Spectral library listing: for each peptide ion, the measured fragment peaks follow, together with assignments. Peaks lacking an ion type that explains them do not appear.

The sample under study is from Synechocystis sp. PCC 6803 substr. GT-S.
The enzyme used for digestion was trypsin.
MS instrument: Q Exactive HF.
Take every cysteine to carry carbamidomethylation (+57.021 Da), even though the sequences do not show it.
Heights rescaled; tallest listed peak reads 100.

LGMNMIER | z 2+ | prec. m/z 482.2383
(86.097, 100) <immonium L/I>,
(104.053, 36) <immonium M>,
(143.118, 9) <a2>,
(171.113, 13) <b2>,
(175.119, 16) <y1>,
(246.091, 3) <int MN>,
(302.154, 2) <b3>,
(304.161, 6) <y2>,
(399.171, 2) <b4-NH3>,
(417.245, 15) <y3>,
(548.287, 13) <y4>,
(645.301, 3) <y5-NH3>,
(662.328, 26) <y5>,
(776.346, 2) <y6-NH3>,
(793.368, 13) <y6>,
(833.362, 2) <y7-NH3>,
(850.393, 44) <y7>
Est. probability: 0.90

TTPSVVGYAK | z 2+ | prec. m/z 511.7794
(72.081, 19) <immonium V>,
(74.060, 8) <a1>,
(84.081, 4) <immonium K-NH3>,
(129.102, 10) <y1-H2O>,
(130.086, 25) <y1-NH3>,
(136.076, 25) <immonium Y>,
(147.112, 11) <y1>,
(157.098, 17) <int VG>,
(159.113, 11) <int SV-CO>,
(175.107, 40) <a2>,
(185.092, 12) <b2-H2O>,
(187.108, 3) <int SV>,
(201.122, 3) <y2-NH3>,
(203.102, 32) <b2>,
(218.150, 3) <y2>,
(266.150, 4) <int PSV-H2O>,
(284.159, 4) <int PSV>,
(410.731, 100) <y8^2>,
(438.233, 8) <y4>,
(503.265, 3) <precursor-NH3^2>,
(537.303, 14) <y5>,
(636.372, 14) <y6>,
(723.402, 27) <y7>,
(820.456, 50) <y8>
Est. probability: 0.99

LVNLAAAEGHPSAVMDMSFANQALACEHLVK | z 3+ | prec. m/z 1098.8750
(246.181, 21) <y2>,
(299.172, 18) <int NLA>,
(327.203, 97) <b3>,
(359.264, 15) <y3>,
(440.288, 29) <b4>,
(496.323, 26) <y4>,
(511.324, 28) <b5>,
(582.360, 23) <b6>,
(625.376, 16) <y5>,
(641.834, 24) <y11^2>,
(653.404, 17) <b7>,
(677.349, 16) <y12^2>,
(782.446, 17) <b8>,
(785.398, 56) <y6>,
(788.891, 28) <b16^2>,
(856.434, 95) <y7>,
(888.922, 21) <b18-H2O^2>,
(969.519, 86) <y8>,
(976.524, 43) <b10>,
(1040.557, 100) <y9>,
(1128.039, 21) <b22^2>,
(1128.534, 32) <b22^2 M+1>,
(1151.576, 18) <y10-NH3>,
(1160.051, 41) <y21^2>,
(1163.548, 15) <b23^2>,
(1164.049, 32) <b23^2 M+1>,
(1168.623, 30) <y10>,
(1282.658, 87) <y11>,
(1321.614, 18) <y24^2>,
(1330.709, 24) <b14>,
(1353.694, 49) <y12>,
(1357.129, 32) <y25^2>,
(1392.651, 42) <y26^2>,
(1428.169, 32) <y27^2>,
(1461.752, 19) <b15>,
(1475.723, 19) <y28-H2O^2>,
(1500.769, 25) <y13>,
(1576.772, 35) <b16>,
(1587.800, 25) <y14>,
(1707.824, 19) <b17>,
(1794.857, 18) <b18>,
(1941.942, 15) <b19>,
(2012.961, 20) <b20>
Est. probability: 0.99

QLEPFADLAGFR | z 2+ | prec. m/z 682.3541
(316.166, 3) <int PFA>,
(353.182, 25) <b3-H2O>,
(371.192, 27) <b3>,
(379.208, 9) <y3>,
(431.191, 5) <int PFAD>,
(450.246, 11) <y4>,
(497.261, 37) <y9^2>,
(563.330, 17) <y5>,
(673.349, 38) <precursor-H2O^2>,
(678.357, 18) <y6>,
(749.393, 24) <y7>,
(783.370, 3) <b7-H2O>,
(896.461, 11) <y8>,
(993.514, 100) <y9>,
(1104.544, 4) <y10-H2O>,
(1122.557, 28) <y10>
Est. probability: 0.99